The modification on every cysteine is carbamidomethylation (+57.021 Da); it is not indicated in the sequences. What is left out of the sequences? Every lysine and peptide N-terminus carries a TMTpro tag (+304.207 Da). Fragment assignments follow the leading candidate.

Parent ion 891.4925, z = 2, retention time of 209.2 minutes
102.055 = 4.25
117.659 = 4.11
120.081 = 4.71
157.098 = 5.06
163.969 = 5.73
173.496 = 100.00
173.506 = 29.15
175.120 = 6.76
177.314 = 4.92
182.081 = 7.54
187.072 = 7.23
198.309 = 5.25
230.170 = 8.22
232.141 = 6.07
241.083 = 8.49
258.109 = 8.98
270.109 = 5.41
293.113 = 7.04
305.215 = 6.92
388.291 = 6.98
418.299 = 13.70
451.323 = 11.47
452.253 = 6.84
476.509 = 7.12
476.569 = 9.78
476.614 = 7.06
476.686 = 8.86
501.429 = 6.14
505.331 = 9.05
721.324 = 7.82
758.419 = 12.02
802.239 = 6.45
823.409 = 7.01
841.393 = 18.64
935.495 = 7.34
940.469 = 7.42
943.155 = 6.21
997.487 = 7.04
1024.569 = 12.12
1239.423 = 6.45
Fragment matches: Imm-E at 102.055 | Imm-F at 120.081 | cleaved tag at 305.215 | b_1 at 418.299 | y_1 at 451.323 | b_2 at 505.331 | y_3 at 758.419 | b_6 at 1024.569
Shortlist:
  LSLNYECFK - very likely, 90%
Molecular formula: C69[13C]14H130N14[15N]4O22S | Precursor mass error: +1.4 ppm | Share of listed intensity explained: 18% | Bond coverage: 4 of 8 | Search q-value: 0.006 | Measured neutral mass: 1780.970 Da | Order not shown by the fragments: L3-E6, C7-F8

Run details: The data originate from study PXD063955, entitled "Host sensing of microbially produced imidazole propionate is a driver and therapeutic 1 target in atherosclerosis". Derived from Mus musculus. Enzyme: trypsin. Instrument used: Orbitrap Fusion. Fragmentation used: HCD.